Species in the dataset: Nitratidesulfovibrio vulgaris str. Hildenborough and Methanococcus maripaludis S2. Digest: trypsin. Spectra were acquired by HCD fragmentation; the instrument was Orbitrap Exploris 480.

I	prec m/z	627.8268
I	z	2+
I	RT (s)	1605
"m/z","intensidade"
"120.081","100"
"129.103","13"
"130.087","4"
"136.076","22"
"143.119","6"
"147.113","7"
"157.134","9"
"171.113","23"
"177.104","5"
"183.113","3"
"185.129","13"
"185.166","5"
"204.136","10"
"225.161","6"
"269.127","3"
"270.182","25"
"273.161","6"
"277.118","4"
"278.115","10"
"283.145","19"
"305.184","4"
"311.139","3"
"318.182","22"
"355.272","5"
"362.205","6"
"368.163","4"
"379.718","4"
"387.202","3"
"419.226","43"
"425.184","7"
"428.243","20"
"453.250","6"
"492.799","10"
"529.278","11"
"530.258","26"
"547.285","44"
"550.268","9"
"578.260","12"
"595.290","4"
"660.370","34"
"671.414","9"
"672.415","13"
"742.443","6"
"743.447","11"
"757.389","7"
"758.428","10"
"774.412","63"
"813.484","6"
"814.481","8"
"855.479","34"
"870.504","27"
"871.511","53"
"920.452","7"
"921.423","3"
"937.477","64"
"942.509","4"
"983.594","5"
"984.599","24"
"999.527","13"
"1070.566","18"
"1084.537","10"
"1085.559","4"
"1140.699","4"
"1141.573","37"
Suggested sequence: LGFYNIQGGTGK (prob. 0.99)
Modifications: none
Molecular formula: C57H87N15O17
Theoretical neutral mass: 1253.6404 Da
Precursor error: -1.1 ppm
Explained intensity: 61%
Source protein: Conserved hypothetical archaeal protein (MMP1721, Q6LWI8)
Residues the ladder does not order: none
Assignments: imm F at 120.081; y1-H2O at 129.103; y1-NH3 at 130.087; imm Y at 136.076; a2 at 143.119; y1 at 147.113; b2 at 171.113; y2 at 204.136; internal YN at 278.115; internal FY-CO at 283.145; y3 at 305.184; internal FY at 311.139; b3 at 318.182; y4 at 362.205; internal GFY at 368.163; y5 at 419.226; internal FYN at 425.184; y6-H2O at 529.278; y6-NH3 at 530.258; y6 at 547.285; b5-NH3 at 578.260; b5 at 595.290; y7 at 660.370; y8-NH3 at 757.389; y8 at 774.412; y9-NH3 at 920.452; y9 at 937.477; y10 at 1084.537; y11 at 1141.573